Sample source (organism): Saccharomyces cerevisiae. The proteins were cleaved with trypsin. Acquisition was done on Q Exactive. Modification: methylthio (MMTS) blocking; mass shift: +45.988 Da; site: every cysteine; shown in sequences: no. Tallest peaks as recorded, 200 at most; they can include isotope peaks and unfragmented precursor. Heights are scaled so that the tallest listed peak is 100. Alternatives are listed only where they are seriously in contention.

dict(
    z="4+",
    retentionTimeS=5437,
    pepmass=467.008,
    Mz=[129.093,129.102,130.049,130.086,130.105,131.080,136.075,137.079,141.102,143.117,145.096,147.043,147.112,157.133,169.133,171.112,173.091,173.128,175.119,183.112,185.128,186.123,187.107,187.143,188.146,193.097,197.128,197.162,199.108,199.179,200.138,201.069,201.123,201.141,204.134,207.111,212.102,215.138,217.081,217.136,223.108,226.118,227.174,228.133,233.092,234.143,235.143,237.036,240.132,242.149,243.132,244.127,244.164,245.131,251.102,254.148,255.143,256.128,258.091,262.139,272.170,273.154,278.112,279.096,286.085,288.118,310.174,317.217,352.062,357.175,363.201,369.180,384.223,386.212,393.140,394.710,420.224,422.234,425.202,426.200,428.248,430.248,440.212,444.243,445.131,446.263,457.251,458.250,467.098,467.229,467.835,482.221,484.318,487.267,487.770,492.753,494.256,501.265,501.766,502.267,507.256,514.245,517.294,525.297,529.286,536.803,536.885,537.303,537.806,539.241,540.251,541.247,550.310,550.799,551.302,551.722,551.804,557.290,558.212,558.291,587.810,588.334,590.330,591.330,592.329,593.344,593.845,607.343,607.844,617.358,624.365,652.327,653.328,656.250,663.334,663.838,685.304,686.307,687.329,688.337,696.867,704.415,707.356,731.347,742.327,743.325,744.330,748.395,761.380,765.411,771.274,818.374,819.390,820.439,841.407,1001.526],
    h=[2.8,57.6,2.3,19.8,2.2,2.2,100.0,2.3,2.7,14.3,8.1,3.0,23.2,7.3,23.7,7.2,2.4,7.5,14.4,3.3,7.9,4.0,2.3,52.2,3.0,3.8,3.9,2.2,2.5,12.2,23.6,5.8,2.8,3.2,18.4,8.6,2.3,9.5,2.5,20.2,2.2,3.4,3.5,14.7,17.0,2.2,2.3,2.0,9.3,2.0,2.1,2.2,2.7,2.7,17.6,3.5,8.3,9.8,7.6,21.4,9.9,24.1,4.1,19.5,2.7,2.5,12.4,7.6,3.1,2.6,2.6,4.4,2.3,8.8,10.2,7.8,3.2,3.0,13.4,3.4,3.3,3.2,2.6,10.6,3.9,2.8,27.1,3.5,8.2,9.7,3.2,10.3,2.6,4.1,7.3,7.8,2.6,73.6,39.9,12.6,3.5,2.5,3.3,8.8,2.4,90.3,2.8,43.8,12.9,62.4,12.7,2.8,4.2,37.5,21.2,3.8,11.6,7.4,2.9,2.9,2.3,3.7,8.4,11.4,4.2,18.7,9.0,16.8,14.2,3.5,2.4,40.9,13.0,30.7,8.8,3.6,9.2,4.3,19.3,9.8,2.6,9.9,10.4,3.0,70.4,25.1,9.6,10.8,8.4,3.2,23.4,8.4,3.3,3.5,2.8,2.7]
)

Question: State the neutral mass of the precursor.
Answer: Mass (neutral) 1864.003 Da, computed as (m/z − 1.00728) × 4.

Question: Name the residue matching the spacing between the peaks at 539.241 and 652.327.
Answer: For a gap of 113.086, the match is leucine or isoleucine (L/I), with residue mass 113.084.

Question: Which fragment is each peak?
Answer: {"147.112": "y1", "262.139": "y2", "425.202": "y3", "482.221": "y4", "539.241": "y5", "652.327": "y6", "765.411": "y7", "394.710": "b6++", "444.243": "b7++", "1001.526": "b8", "501.265": "b8++", "550.799": "b9++", "607.343": "b10++", "129.102": "y1-H2O", "130.086": "y1-NH3", "244.127": "y2-H2O", "492.753": "b8-NH3++", "228.133": "IGG internal", "278.112": "GGY internal", "393.140": "GGYD internal", "136.075": "Y immonium", "130.105": "y1-H2O iso1", "137.079": "Y immonium iso1", "501.766": "b8++ iso1", "502.267": "b8++ iso2", "551.302": "b9++ iso1", "551.804": "b9++ iso2", "607.844": "b10++ iso1", "653.328": "y6 iso1"}

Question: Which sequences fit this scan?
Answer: {"SRRPYQVNVLIGGYDK": 0.99}

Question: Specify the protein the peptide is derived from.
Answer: Proteasome subunit beta type-4 (PRE1, P22141), residues 94 to 109.

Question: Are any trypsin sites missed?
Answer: 1 left uncut: after R2.

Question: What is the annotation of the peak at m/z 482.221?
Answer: The ion at m/z 482.221 is y4, corresponding to the last 4 residues (GYDK), charge 1+.